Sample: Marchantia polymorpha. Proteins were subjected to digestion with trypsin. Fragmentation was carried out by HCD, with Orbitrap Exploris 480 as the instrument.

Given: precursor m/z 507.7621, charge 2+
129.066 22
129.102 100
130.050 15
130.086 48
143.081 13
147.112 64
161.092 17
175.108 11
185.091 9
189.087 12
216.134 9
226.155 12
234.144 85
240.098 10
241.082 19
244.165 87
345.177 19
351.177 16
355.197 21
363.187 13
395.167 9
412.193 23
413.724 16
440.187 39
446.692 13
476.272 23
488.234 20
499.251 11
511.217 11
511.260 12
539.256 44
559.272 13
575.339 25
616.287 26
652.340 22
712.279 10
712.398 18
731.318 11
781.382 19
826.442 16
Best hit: STNHVIESK, 99%
Molecular formula: C42H71N13O16
Precursor error: -4.5 ppm
Bond coverage: 7 of 8
Precursor neutral mass: 1013.510 Da
Peptide ends: one end was not made by the enzyme
Stretches of unproven order: S1-T2
What each peak is: [(129.102, "y1-H2O+"), (130.086, "y1-NH3+"), (147.112, "y1+"), (161.092, "a2+"), (189.087, "b2+"), (216.134, "y2-H2O+"), (234.144, "y2+"), (345.177, "y3-H2O+"), (351.177, "int NHV"), (363.187, "y3+"), (412.193, "a4+"), (413.724, "y7++"), (440.187, "b4+"), (476.272, "y4+"), (499.251, "parent-NH3++"), (511.260, "a5+"), (539.256, "b5+"), (575.339, "y5+"), (652.340, "b6+"), (712.398, "y6+"), (781.382, "b7+"), (826.442, "y7+")]